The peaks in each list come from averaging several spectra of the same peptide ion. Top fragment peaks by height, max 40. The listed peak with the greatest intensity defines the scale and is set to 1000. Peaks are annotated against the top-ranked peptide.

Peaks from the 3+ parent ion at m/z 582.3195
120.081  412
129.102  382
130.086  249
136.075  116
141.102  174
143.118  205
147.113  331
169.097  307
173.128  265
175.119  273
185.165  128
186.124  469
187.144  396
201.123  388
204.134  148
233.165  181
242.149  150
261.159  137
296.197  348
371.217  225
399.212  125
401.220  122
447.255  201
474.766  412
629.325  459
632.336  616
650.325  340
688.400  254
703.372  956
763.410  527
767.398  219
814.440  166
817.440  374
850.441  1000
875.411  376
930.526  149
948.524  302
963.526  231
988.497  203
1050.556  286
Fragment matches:
b5 629.325
y1-H2O 129.102
y8 817.440
y1 147.113
y7 688.400
y1-NH3 130.086
y9 930.526
b6-H2O²⁺ 399.212
Suggested sequence: TRELEK(+58.01)LENSLGGIK
Reliability: 0.90
Runners-up: none close
PTMs: carboxymethylation on K6
Chemical formula: C74H129N21O27
Theoretical neutral mass: 1743.9367 Da
Explained intensity: 18%
Order taken from the database: T1-E5, N9-I14

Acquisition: Species sampled: Escherichia coli. Precursors were fragmented using HCD.